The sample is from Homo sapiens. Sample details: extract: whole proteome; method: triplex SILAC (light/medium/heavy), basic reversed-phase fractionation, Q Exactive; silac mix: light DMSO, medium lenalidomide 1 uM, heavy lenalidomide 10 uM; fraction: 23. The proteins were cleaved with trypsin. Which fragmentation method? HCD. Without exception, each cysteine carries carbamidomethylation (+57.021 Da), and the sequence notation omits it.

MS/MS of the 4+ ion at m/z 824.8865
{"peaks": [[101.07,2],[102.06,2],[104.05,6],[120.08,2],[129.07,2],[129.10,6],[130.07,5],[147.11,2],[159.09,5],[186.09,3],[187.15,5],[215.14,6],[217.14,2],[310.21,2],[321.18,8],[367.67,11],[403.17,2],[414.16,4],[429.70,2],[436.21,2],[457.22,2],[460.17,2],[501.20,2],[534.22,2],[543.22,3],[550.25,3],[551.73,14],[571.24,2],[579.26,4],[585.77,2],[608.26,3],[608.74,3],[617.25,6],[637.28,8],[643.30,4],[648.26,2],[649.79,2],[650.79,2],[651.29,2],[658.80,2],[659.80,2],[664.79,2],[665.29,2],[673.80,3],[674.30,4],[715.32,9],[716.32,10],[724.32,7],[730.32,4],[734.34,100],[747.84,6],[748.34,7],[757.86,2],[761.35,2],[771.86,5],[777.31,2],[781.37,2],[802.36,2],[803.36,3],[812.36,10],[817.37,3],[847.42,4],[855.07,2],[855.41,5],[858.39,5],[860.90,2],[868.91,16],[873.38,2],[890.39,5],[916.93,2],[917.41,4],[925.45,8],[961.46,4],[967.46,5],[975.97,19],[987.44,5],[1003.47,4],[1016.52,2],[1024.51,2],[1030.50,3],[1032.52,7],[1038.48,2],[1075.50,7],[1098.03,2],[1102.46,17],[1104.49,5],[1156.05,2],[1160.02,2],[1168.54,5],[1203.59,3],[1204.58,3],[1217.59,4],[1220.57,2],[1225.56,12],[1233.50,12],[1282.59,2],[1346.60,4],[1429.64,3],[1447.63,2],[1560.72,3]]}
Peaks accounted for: 147.11 -> y1+, 321.18 -> y3+, 436.21 -> y4+, 550.25 -> y5+, 637.28 -> y6+, 734.34 -> y7+, 367.67 -> y7++, 847.42 -> y8+, 961.46 -> y9+, 1075.50 -> y10+, 1203.59 -> y11+, 747.84 -> y13++, 812.36 -> y14++, 868.91 -> y15++, 925.45 -> y16++, 975.97 -> y17++, 1032.52 -> y18++, 1098.03 -> y19++, 186.09 -> b2+, 457.22 -> b4+, 643.30 -> b5+, 858.39 -> b7+, 429.70 -> b7++, 987.44 -> b8+, 1102.46 -> b9+, 551.73 -> b9++, 1233.50 -> b10+, 617.25 -> b10++, 1346.60 -> b11+, 673.80 -> b11++, 1447.63 -> b12+, 724.32 -> b12++, 1560.72 -> b13+, 1168.54 -> b19++, 1225.56 -> b20++, 817.37 -> b20+++, 855.07 -> b21+++, 129.10 -> y1-H2O+, 716.32 -> y7-H2O+, 803.36 -> y14-H2O++, 916.93 -> y16-NH3++, 967.46 -> y17-NH3++, 543.22 -> b9-NH3++, 608.74 -> b10-NH3++, 664.79 -> b11-H2O++, 715.32 -> b12-H2O++, 771.86 -> b13-H2O++, 1160.02 -> b19-NH3++, 187.15 -> internal-LT-CO, 215.14 -> internal-LT, 403.17 -> internal-LEC, 414.16 -> internal-PSND, 460.17 -> internal-SQED, 501.20 -> internal-PSNDS, 534.22 -> internal-CMKN, 101.07 -> imm. Q, 102.06 -> imm. E, 104.05 -> imm. M, 159.09 -> imm. W, 665.29 -> b11-H2O++ isotope, 674.30 -> b11++ isotope, 748.34 -> y13++ isotope, 855.41 -> b21+++ isotope
Likeliest peptide: GQDRWSQEDMLTLLECMKNNLPSNDSSK (99%)
Mods: only the fixed ones
Calculated monoisotopic mass: 3295.4908 Da
Error: +7.9 ppm
Order not fixed by the main ion series: G1-Q2, D3-R4, S6-Q7, C16-M17